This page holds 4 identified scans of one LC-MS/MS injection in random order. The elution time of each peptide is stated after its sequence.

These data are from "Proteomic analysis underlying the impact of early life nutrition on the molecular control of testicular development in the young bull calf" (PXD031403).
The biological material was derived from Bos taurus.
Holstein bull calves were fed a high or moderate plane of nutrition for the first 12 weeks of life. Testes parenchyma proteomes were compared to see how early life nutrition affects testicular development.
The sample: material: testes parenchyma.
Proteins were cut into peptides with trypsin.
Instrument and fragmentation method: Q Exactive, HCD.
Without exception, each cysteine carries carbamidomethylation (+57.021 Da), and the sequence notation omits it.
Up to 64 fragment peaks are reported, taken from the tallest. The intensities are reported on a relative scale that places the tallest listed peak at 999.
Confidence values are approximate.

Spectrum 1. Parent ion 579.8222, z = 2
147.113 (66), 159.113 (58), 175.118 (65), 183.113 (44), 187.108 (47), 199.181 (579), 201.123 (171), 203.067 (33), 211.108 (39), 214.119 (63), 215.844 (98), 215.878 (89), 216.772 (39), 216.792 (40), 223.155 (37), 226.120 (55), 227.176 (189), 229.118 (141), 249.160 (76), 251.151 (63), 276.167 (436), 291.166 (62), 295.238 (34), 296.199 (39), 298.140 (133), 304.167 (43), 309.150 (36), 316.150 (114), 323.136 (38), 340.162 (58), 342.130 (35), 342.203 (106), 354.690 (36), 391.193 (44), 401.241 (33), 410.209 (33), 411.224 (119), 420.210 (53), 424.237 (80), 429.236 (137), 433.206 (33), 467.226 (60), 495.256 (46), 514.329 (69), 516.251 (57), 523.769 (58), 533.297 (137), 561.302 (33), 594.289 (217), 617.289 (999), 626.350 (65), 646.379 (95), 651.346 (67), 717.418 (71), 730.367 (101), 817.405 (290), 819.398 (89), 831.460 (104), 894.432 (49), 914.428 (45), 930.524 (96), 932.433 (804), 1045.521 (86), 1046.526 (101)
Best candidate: EVVNAIIESGK
How sure: 0.99
Runners-up: nothing close
Assigned peaks: 147.113 is y1; 187.108 is y2-NH3; 201.123 is a2; 211.108 is b2-H2O; 229.118 is b2; 291.166 is y3; 420.210 is y4; 495.256 is b5-H2O; 533.297 is y5; 626.350 is b6; 646.379 is y6; 717.418 is y7; 831.460 is y8; 930.524 is y9
Probable second peptide in the scan: LLDSLPEDTR/2 at m/z 579.80, with 175.118 is y1; 227.176 is b2; 276.167 is y2; 342.203 is b3; 391.193 is y3; 429.236 is b4; 617.289 is y5; 817.405 is y7; 932.433 is y8; 1045.521 is y9
Recorded at 50.7 min

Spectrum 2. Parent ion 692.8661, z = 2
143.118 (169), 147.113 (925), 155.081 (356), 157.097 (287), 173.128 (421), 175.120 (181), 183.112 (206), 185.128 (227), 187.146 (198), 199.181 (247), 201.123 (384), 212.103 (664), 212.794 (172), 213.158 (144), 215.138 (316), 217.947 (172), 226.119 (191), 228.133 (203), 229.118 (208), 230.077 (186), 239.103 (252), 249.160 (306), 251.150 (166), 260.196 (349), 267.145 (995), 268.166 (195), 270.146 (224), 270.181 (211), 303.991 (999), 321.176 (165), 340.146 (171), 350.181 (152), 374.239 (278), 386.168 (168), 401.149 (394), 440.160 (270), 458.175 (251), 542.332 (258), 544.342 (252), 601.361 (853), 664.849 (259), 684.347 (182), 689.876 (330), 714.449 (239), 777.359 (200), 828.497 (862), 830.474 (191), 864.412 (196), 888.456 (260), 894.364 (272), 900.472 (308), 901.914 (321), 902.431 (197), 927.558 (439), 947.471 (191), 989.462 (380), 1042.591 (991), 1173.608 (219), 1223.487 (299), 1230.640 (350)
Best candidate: GPGMDVNLGGLNLK
How sure: 0.99
Runners-up: nothing close
Assigned peaks: 147.113 is y1; 155.081 is b2; 212.103 is b3; 228.133 is int(LGG); 260.196 is y2; 374.239 is y3; 401.149 is int(PGMD); 440.160 is b5-H2O; 458.175 is b5; 544.342 is y5; 601.361 is y6; 684.347 is precursor-NH3++; 714.449 is y7; 828.497 is y8; 927.558 is y9; 1042.591 is y10; 1173.608 is y11; 1230.640 is y12
Recorded at 79.0 min

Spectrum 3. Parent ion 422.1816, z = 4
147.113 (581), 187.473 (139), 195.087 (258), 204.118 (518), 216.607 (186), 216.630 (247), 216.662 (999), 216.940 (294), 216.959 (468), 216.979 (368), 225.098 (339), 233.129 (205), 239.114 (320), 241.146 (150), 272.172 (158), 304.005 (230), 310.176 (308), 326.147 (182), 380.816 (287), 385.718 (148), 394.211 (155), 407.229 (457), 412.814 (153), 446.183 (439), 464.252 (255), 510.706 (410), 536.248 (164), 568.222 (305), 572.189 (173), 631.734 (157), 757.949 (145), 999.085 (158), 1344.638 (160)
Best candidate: THSTHPDDEDSGPYK
How sure: 0.99
Runners-up: nothing close
Assigned peaks: 147.113 is y1; 204.118 is y3++; 239.114 is b2; 310.176 is y2; 326.147 is b3; 407.229 is y3; 446.183 is b8++; 464.252 is y4; 510.706 is b9++; 568.222 is b10++
Recorded at 16.7 min

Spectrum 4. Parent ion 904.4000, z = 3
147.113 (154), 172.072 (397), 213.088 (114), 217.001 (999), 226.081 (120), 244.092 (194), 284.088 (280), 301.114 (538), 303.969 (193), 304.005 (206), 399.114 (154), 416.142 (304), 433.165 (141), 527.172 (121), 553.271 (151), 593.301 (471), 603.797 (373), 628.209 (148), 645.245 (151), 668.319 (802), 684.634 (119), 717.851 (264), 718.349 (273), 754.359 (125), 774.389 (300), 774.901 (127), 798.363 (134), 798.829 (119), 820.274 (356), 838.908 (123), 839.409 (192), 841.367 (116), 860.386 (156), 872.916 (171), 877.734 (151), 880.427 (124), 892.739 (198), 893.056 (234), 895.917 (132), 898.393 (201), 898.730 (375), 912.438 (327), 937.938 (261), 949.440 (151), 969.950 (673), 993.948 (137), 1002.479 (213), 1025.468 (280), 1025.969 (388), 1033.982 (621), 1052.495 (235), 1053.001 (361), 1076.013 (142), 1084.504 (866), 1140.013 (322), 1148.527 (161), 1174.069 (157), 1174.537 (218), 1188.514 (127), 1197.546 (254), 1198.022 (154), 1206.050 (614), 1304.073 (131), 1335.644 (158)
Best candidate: NGEDQTQDM(+15.99)ELVETRPSGDGNFQK
How sure: 0.99
Runners-up: nothing close
Assigned peaks: 147.113 is y1; 172.072 is b2; 244.092 is int(DQ); 284.088 is b3-NH3; 301.114 is b3; 399.114 is b4-NH3; 416.142 is b4; 527.172 is b5-NH3; 553.271 is y10++; 593.301 is y5; 603.797 is y11++; 628.209 is b6-NH3; 645.245 is b6; 668.319 is y12++; 717.851 is y13++; 718.349 is y13++ 13C; 774.389 is y14++; 838.908 is y15++; 839.409 is y15++ 13C; 898.393 is precursor-H2O+++; 898.730 is precursor-NH3+++; 912.438 is y16++; 949.440 is y9; 969.950 is y17++; 1025.468 is y18-NH3++; 1025.969 is y18-NH3++ 13C; 1033.982 is y18++; 1052.495 is y19-CH4SO++; 1053.001 is y19-CH4SO++ 13C; 1084.504 is y19++; 1140.013 is y20-NH3++; 1148.527 is y20++; 1197.546 is y21-NH3++; 1206.050 is y21++; 1335.644 is y12
Recorded at 41.2 min